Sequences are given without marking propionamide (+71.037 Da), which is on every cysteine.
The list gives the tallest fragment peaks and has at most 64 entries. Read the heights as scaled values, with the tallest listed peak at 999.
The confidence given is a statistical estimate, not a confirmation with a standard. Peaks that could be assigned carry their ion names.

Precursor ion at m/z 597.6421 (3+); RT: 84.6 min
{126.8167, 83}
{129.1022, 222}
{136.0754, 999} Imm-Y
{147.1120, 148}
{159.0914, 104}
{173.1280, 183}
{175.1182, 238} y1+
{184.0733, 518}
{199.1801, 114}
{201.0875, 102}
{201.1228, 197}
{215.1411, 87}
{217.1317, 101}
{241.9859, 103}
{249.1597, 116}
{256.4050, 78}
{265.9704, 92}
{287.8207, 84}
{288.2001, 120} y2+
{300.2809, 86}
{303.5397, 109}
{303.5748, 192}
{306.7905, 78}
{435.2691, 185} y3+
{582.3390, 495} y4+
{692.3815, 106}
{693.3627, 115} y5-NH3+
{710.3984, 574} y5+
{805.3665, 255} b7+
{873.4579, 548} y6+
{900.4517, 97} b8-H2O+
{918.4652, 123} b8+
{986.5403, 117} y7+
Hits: {"DKTSPFELYQFFLR": "99%"}
Modified residues: none
Formula: C86H123N19O23
Matched intensity: 57%
Source protein: Tyrosine--tRNA ligase (YARS2, F6RX18)
Position in protein: 296-309
Protein's organism: Bos taurus
Measured neutral mass: 1789.904 Da
Order not fixed by the main ion series: D1-E7

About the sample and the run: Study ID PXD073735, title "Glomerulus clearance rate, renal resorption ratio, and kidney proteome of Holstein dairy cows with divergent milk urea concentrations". The specimen is from Bos taurus. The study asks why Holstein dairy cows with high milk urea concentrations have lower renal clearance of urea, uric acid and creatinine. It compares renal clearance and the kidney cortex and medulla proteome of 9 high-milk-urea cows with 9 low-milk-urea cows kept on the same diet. Recorded for this sample: strain: German Holstein; material: kidney cortex and medulla; medium: total mixed ration, 15% crude protein. Enzyme used for proteolysis: trypsin. For these measurements the instrument was Q Exactive HF.